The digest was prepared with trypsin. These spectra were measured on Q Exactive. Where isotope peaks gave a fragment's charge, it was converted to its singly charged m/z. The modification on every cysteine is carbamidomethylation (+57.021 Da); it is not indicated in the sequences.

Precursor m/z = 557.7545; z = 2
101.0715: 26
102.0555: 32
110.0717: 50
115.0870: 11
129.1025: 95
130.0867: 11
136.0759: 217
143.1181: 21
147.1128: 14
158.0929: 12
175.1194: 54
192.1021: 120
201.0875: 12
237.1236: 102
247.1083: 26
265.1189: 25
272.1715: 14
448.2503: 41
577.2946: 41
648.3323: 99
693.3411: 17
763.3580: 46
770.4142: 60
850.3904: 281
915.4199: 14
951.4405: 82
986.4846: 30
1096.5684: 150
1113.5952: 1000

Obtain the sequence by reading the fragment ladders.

Precursor at m/z 557.7545 and 2+, hence neutral mass 1113.494 Da.

y series, C-terminal end first, starting from the mass of water plus a proton (19.018):
y1 175.1194: +156.1016 = R
y(n) 448.2503: +273.1309 = a gap, perhaps C(+57.02) + L/I, or S + W
y(n) 577.2946: +129.0443 = E
y(n) 648.3323: +71.0377 = A
y(n) 763.3580: +115.0257 = D
y(n) 850.3904: +87.0324 = S
y(n) 951.4405: +101.0501 = T
Delta mass, final y ion to intact peptide (MH+): 163.06 = Y

Result: YTSDAE[273.1309 Da]R, incomplete where a mass is shown.

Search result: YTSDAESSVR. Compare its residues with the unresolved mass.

Gap 273.1309 -> SSV (273.132)
The peptide's calculated mass is 1113.494 Da.

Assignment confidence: 0.99
What each peak is: 850.3904 [y8], 136.0759 [imm Y], 237.1236 [a2], 648.3323 [y6], 951.4405 [y9], 175.1194 [y1], 763.3580 [y7], 448.2503 [y4], 577.2946 [y5], 102.0555 [imm E], 247.1083 [b2-H2O], 265.1189 [b2], 158.0929 [y1-NH3]